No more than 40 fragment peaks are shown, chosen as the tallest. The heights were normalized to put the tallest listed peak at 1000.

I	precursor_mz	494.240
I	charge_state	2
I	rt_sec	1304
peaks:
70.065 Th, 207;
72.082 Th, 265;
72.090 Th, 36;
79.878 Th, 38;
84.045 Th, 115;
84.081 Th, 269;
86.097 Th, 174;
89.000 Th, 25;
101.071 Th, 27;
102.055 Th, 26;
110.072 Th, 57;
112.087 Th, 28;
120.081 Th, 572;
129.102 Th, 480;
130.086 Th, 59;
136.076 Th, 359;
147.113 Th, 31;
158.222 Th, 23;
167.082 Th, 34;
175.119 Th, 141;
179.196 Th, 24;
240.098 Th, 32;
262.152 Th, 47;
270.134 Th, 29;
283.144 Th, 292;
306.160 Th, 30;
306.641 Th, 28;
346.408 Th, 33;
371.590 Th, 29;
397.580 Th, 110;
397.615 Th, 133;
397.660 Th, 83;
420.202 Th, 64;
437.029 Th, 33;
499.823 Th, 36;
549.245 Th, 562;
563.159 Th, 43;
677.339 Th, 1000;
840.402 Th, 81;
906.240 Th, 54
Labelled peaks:
175.12  y(1)+
306.16  y(2)+
420.20  y(3)+
549.25  y(4)+
677.34  y(5)+
840.40  y(6)+
283.14  a(2)+
84.05  imm. E-H2O
84.08  imm. K-NH3
102.06  imm. E
112.09  imm. R-NH3
120.08  imm. F
136.08  imm. Y
Assignment: FYKENMR
Reliability: 99%
Modifications: none
Share of listed intensity explained: 62%
Cleavages seen: 6 of 6
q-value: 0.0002
Protein match: Transforming growth factor-beta-induced protein ig-h3 (A0A3Q0KT37)
Protein's organism: Schistosoma mansoni
Order not fixed by the main ion series: none

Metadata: The sample was taken from Schistosoma mansoni. Experimental condition: material: esophageal fragment; time: adult, 45 days after mouse infection. The sample was digested using trypsin.